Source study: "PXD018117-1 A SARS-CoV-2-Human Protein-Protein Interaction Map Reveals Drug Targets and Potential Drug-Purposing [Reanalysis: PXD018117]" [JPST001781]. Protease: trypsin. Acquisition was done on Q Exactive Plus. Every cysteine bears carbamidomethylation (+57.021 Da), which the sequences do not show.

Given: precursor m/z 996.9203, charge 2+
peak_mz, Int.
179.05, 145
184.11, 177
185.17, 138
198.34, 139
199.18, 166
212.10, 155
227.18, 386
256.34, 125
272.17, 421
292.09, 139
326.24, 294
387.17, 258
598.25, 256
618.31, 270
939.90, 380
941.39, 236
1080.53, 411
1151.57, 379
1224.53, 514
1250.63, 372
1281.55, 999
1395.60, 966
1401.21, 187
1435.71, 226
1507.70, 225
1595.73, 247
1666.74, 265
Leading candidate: NPDGDVNGPWCYTMNPR - 99%
Mods: only the fixed ones
Formula: C84H121N25O28S2
Calculated mass: 1991.8254 Da
Precursor error: +0.3 ppm
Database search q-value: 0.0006
Order not shown by the fragments: G4-V6, P9-W10, C11-Y12, T13-N15, P16-R17
Peak labels: 184.11 = a2; 212.10 = b2; 272.17 = y2; 598.25 = b6; 618.31 = y5; 939.90 = y16^2; 941.39 = y7; 1224.53 = y9; 1281.55 = y10; 1395.60 = y11; 1666.74 = y14